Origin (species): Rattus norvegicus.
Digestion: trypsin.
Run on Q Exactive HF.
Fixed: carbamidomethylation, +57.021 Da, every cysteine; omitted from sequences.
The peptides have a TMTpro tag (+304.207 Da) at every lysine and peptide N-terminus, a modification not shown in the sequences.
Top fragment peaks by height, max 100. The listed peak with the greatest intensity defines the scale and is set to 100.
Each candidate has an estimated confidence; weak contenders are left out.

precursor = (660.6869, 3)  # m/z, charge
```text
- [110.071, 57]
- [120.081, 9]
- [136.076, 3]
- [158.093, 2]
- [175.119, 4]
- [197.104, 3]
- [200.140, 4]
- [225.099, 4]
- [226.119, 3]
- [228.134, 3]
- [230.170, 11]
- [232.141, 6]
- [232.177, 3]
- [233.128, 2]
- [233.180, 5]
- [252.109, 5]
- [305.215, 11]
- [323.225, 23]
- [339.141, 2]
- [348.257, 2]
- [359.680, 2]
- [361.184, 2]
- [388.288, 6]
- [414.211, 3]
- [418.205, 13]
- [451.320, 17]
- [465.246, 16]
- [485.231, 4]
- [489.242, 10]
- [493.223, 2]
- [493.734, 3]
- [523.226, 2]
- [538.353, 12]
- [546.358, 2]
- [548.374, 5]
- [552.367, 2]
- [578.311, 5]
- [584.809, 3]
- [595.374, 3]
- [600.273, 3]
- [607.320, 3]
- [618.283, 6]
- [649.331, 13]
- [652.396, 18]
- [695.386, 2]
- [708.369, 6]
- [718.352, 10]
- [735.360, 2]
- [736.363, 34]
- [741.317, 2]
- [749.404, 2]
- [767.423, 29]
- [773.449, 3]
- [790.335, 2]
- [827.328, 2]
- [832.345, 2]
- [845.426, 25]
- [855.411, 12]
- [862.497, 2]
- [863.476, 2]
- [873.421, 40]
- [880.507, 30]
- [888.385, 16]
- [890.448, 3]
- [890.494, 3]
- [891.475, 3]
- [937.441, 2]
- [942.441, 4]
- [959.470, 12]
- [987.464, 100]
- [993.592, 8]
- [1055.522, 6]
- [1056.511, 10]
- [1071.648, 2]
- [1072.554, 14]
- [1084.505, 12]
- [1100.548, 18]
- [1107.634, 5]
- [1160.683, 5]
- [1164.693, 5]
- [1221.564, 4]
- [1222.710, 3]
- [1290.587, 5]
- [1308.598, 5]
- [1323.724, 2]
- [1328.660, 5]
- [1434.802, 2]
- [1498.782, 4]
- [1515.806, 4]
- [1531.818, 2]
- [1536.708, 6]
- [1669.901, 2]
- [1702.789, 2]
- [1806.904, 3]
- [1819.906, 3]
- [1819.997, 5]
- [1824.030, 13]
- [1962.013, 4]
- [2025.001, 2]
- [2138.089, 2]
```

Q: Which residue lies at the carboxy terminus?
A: Lysine, written K.

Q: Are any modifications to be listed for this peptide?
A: Nope.

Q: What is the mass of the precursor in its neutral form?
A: First m/z − 1.00728, then × 3: 1979.039 Da.

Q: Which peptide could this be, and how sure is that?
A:
- CPSSHNILDNSK [very high, 99%]

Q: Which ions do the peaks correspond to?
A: [(110.071, "immonium H"), (197.104, "int(SH-28)"), (200.140, "int(NI-28)"), (225.099, "int(SH)"), (228.134, "int(NI)"), (252.109, "int(HN)"), (305.215, "tag ion"), (339.141, "int(SHN)"), (451.320, "y1"), (465.246, "b1"), (485.231, "b6-18^2+"), (523.226, "int(PSSHN)"), (538.353, "y2"), (607.320, "b8^2+"), (649.331, "b3"), (652.396, "y3"), (708.369, "a4"), (718.352, "b4-18"), (736.363, "b4"), (767.423, "y4"), (845.426, "a5"), (855.411, "b5-18"), (862.497, "y5-18"), (863.476, "y5-17"), (873.421, "b5"), (880.507, "y5"), (959.470, "a6"), (987.464, "b6"), (993.592, "y6"), (1072.554, "a7"), (1100.548, "b7"), (1107.634, "y7"), (1328.660, "b9"), (1498.782, "y11-17"), (1515.806, "y11")]

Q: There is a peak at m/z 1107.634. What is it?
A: m/z 1107.634 is labelled y7, which refers to the last 7 residues (NILDNSK), charge 1+.

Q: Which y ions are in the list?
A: y1, y2, y3, y4, y5, y6, y7 and y11.

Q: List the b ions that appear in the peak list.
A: b1, b3, b4, b5, b6, b7, b8 and b9.